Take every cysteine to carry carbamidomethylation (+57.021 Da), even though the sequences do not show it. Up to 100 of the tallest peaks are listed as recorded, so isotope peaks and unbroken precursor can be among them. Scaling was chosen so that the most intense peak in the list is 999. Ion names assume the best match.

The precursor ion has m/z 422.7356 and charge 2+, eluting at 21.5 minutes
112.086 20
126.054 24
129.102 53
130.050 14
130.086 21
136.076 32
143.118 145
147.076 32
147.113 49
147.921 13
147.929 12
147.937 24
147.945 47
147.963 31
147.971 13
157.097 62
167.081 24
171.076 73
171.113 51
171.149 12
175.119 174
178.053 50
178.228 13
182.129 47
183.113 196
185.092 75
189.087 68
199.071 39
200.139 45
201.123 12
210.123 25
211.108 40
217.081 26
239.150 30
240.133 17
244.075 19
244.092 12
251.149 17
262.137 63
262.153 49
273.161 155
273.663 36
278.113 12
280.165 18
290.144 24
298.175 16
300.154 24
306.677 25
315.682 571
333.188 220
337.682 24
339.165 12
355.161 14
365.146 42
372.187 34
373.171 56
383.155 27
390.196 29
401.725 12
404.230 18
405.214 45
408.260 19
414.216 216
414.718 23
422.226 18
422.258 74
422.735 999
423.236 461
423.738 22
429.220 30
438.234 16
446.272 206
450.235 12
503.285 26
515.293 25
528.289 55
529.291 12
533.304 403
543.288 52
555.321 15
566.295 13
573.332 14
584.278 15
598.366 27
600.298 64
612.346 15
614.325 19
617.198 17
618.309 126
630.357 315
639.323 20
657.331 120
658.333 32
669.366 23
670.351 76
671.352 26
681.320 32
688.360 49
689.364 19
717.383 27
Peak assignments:
imm R-NH3: 112.086
a2: 143.118
b2: 171.113
y1: 175.119
y4++: 273.161
y4++ isotope: 273.663
y2: 290.144
b3: 300.154
y5++: 337.682
p-NH3++: 414.216
p-NH3++ isotope: 414.718
p++: 422.735
p++ isotope: 423.236
p++ 2nd isotope: 423.738
y3-NH3: 429.220
y4-NH3: 528.289
y4-NH3 isotope: 529.291
b5: 555.321
y5-NH3: 657.331
y5-NH3 isotope: 658.333
b6: 670.351
b6 isotope: 671.352
Sequence: GLEVRDR (60%) / something unlisted (40%)
Precursor neutral mass: 843.457 Da

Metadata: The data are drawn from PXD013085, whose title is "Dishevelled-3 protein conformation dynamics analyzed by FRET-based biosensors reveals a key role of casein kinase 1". The origin of the sample is Homo sapiens. Conditions of this sample: strain: HEK293; material: immunoprecipitated FLAG-DVL3 gel band from cells; genotype: FLAG-DVL3 overexpression; extract: in-gel trypsin/chymotrypsin digest, unenriched; method: nanoLC-MS/MS DDA HCD, 65 min gradient. The protease here was trypsin. Peptides were fragmented with HCD.